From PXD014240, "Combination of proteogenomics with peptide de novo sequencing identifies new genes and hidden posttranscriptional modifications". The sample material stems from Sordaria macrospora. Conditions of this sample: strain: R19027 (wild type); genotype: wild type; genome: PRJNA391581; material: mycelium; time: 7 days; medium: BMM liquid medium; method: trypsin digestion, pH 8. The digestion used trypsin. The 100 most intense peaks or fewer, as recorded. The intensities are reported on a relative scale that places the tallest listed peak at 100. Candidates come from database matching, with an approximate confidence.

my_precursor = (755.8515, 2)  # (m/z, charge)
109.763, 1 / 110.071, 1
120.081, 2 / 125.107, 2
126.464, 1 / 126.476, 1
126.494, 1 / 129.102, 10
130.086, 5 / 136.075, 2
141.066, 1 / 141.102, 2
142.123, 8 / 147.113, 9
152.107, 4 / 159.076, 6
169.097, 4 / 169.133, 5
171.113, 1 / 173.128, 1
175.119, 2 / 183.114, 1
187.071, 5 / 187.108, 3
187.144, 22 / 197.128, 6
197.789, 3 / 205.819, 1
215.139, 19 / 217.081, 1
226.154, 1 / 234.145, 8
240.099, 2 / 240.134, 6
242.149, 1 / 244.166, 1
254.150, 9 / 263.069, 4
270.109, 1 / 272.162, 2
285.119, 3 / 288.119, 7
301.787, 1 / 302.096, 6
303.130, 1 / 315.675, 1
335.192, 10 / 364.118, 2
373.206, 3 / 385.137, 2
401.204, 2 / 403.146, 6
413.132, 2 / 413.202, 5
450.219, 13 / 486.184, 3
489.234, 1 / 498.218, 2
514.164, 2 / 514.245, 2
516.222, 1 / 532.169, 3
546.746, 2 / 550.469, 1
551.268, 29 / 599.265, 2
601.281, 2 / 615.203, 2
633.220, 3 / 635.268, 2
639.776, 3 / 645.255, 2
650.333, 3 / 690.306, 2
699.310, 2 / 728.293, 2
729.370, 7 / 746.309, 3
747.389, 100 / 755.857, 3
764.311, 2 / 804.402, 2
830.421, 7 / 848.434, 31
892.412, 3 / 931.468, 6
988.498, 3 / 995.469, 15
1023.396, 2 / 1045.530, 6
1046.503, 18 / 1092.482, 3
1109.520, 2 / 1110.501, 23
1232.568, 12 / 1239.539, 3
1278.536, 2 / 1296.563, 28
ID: LTGEDM(ox)TPVTDTSK
Confidence: very strong
PTMs: oxidation on M6
Molecular formula: C61H103N15O27S
Calculated monoisotopic mass: 1509.6869 Da
Share of listed intensity explained: 80%
Backbone bonds with an ion: 13 of 13
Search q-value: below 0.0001
Protein: Probable dipeptidyl-aminopeptidase B (SMACR_05958, A0A8S8ZUQ2)
Measured neutral mass: 1509.688 Da
Residues the ladder does not order: none
Fragment annotation: y1 at 147.113; y2 at 234.145; y3 at 335.192; y4 at 450.219; y5 at 551.268; y6 at 650.333; y7 at 747.389; y8 at 848.434; y9 at 995.469; y10 at 1110.501; y11 at 1239.539; y12 at 1296.563; y13^2+ at 699.310; b2 at 215.139; b3 at 272.162; b4 at 401.204; b7 at 764.311; y1-18 at 129.102; y1-17 at 130.086; y8-18 at 830.421; y9-64 at 931.468; y9-18^2+ at 489.234; y10-64 at 1046.503; y10-18 at 1092.482; y10-18^2+ at 546.746; y12-64 at 1232.568; y12-18^2+ at 639.776; y13-18^2+ at 690.306; b2-18 at 197.128; b3-18 at 254.150; b5-18 at 498.218; b6-64 at 599.265; b6-18 at 645.255; b7-18 at 746.309; a2 at 187.144; a3 at 244.166; a4 at 373.206; prec^2+ at 755.857; TG-18 internal at 141.066; TG internal at 159.076; GE internal at 187.071; TD internal at 217.081; DM(ox) internal at 263.069; TGE-18 internal at 270.109; TGE internal at 288.119; GED internal at 302.096; DM(ox)T internal at 364.118; TGED internal at 403.146; PVTD internal at 413.202; PVTDTS internal at 601.281